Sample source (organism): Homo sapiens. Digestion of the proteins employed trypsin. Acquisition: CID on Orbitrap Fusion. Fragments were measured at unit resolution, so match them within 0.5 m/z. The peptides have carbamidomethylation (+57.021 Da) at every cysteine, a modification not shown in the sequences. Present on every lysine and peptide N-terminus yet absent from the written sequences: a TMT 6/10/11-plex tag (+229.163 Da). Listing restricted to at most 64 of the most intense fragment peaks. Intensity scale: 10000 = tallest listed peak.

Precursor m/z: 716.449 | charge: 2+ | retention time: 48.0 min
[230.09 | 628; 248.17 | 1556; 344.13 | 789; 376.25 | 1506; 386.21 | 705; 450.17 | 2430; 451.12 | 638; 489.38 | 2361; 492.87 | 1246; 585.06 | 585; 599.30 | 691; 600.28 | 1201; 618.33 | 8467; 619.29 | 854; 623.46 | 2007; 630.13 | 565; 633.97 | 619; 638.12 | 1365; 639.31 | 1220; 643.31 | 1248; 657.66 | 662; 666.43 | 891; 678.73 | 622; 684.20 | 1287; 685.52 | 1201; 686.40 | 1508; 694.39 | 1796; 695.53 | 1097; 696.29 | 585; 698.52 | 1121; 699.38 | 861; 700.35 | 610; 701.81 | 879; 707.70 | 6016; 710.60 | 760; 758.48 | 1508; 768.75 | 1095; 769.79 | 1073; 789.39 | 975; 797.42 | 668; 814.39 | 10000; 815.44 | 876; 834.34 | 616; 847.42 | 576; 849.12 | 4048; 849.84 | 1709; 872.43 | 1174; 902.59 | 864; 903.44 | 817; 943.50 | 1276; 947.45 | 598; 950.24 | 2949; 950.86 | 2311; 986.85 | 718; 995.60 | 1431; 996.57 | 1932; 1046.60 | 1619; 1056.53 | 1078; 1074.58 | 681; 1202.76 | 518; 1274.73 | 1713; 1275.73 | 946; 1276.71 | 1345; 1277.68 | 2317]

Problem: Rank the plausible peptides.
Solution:
* RVLTDELK: high

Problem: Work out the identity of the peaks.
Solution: 376.25 (y1); 489.38 (y2); 618.33 (y3); 834.34 (y5); 947.45 (y6); 1046.60 (y7); 386.21 (b1); 814.39 (b5); 943.50 (b6); 1056.53 (b7); 600.28 (y3-H2O); 797.42 (b5-NH3); 707.70 (prec-H2O++); 619.29 (y3 isotope); 815.44 (b5 isotope)